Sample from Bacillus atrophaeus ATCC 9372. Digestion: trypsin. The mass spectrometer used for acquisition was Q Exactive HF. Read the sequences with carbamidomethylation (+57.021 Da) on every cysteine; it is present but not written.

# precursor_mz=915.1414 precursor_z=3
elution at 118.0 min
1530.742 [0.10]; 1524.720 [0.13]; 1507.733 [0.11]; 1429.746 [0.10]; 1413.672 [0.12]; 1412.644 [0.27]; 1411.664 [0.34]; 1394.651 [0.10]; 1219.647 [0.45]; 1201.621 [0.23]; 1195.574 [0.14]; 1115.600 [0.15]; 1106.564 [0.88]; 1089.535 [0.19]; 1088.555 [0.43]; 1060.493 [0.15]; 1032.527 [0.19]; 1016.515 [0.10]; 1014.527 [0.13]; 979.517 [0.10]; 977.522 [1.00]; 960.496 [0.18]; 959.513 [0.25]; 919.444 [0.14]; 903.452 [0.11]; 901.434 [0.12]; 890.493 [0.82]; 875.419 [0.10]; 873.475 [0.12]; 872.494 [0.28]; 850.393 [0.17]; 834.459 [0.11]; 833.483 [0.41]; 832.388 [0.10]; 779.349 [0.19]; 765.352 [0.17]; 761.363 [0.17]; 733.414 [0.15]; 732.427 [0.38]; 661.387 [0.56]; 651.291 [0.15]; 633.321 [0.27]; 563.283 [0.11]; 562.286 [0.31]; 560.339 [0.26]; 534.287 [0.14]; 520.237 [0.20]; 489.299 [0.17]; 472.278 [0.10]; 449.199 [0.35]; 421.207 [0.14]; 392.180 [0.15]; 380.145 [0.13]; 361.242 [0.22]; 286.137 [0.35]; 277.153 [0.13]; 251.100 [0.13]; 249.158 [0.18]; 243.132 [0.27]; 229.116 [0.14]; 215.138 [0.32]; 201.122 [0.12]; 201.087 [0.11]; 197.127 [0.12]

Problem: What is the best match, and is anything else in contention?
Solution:
  GIDYLAQGTLYTDIIESGTATAQTIK, confident

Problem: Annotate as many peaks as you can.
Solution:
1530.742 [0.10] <unknown>; 1524.720 [0.13] <unknown>; 1507.733 [0.11] <b14-NH3>; 1429.746 [0.10] <y14-H2O>; 1413.672 [0.12] <unknown>; 1412.644 [0.27] <unknown>; 1411.664 [0.34] <b13>; 1394.651 [0.10] <b13-NH3>; 1219.647 [0.45] <y12>; 1201.621 [0.23] <y12-H2O>; 1195.574 [0.14] <unknown>; 1115.600 [0.15] <unknown>; 1106.564 [0.88] <y11>; 1089.535 [0.19] <y11-NH3>; 1088.555 [0.43] <y11-H2O>; 1060.493 [0.15] <unknown>; 1032.527 [0.19] <b10>; 1016.515 [0.10] <unknown>; 1014.527 [0.13] <b10-H2O>; 979.517 [0.10] <unknown>; 977.522 [1.00] <y10>; 960.496 [0.18] <y10-NH3>; 959.513 [0.25] <y10-H2O>; 919.444 [0.14] <b9>; 903.452 [0.11] <unknown>; 901.434 [0.12] <b9-H2O>; 890.493 [0.82] <y9>; 875.419 [0.10] <unknown>; 873.475 [0.12] <y9-NH3>; 872.494 [0.28] <y9-H2O>; 850.393 [0.17] <unknown>; 834.459 [0.11] <unknown>; 833.483 [0.41] <y8>; 832.388 [0.10] <unknown>; 779.349 [0.19] <unknown>; 765.352 [0.17] <unknown>; 761.363 [0.17] <unknown>; 733.414 [0.15] <unknown>; 732.427 [0.38] <y7>; 661.387 [0.56] <y6>; 651.291 [0.15] <unknown>; 633.321 [0.27] <b6>; 563.283 [0.11] <unknown>; 562.286 [0.31] <b5>; 560.339 [0.26] <y5>; 534.287 [0.14] <a5>; 520.237 [0.20] <unknown>; 489.299 [0.17] <y4>; 472.278 [0.10] <y4-NH3>; 449.199 [0.35] <b4>; 421.207 [0.14] <a4>; 392.180 [0.15] <IDY internal>; 380.145 [0.13] <YTD internal>; 361.242 [0.22] <y3>; 286.137 [0.35] <b3>; 277.153 [0.13] <YL internal>; 251.100 [0.13] <unknown>; 249.158 [0.18] <YL-CO internal>; 243.132 [0.27] <IE internal>; 229.116 [0.14] <ID internal>; 215.138 [0.32] <TL internal>; 201.122 [0.12] <ID-CO internal>; 201.087 [0.11] <unknown>; 197.127 [0.12] <TL-H2O internal>

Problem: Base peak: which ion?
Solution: m/z 977.522, ion y10, the last 10 residues (SGTATAQTIK), charge 1+.

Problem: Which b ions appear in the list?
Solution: b3, b4, b5, b6, b9, b10 and b13.